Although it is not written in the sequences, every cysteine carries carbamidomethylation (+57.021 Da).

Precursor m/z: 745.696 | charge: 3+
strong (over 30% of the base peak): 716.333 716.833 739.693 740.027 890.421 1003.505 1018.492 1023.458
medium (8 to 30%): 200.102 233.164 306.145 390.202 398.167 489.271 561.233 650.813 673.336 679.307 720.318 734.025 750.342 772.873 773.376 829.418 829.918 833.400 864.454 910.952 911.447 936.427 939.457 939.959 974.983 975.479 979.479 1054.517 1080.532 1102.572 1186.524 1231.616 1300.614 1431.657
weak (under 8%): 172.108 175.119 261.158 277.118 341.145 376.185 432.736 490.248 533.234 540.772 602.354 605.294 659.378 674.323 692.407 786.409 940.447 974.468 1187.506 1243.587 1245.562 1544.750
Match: QASAGYLIMGYTN(deam)GDKQ(deam)LFR (99%)
Bond coverage: 14 of 19
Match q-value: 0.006
From protein: Glycosyltransferase RgtA/B/C/D-like domain-containing protein (FEAC_29130, A0A0D8FQC8)
Organism: Ferrimicrobium acidiphilum
Order not fixed by the main ion series: Q1-A2, G14-D15, K16-F19
What each peak is:
- 740.027: parent-NH3+++
- 739.693: parent-H2O+++
- 716.833: y12++ 13C
- 716.333: y12++
- 1018.492: y18++
- 939.959: y16++ 13C
- 829.918: y14++ 13C
- 773.376: y13++ 13C
- 772.873: y13++
- 829.418: y14++
- 1080.532: y9+
- 939.457: y16++
- 979.479: y8+
- 390.202: int. Q(deam)LF
- 398.167: b5-NH3+
- 650.813: y11++
- 1300.614: y11+
- 561.233: b6-NH3+
- 911.447: y15++ 13C
- 1431.657: y12+
- 975.479: y17++ 13C
- 233.164: int. LF-CO
- 864.454: y7+
- 910.952: y15++
- 974.983: y17++
- 673.336: b7-H2O+
- 200.102: b2+
- 674.323: b7-NH3+
- 261.158: int. LF
- 490.248: y8++
- 1243.587: y10+
- 1544.750: y13+
- 786.409: b8-H2O+
- 974.468: b10-H2O+
- 540.772: y9++
- 172.108: a2+
- 341.145: b4-NH3+
- 175.119: y1+
- 692.407: y5+
- 432.736: y7++

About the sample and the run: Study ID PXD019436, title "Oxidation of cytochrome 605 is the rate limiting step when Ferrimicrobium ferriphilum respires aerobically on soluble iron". The analysed material came from Ferrimicrobium acidiphilum DSM 19497. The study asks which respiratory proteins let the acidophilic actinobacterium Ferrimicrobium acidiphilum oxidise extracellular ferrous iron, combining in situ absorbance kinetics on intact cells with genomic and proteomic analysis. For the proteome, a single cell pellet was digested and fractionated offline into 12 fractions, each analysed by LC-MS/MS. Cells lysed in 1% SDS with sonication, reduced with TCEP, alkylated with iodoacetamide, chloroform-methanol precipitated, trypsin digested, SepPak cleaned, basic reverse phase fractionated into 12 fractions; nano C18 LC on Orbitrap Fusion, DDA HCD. Protein digestion was performed with trypsin. Instrument used: Orbitrap Fusion. Fragmentation used: HCD.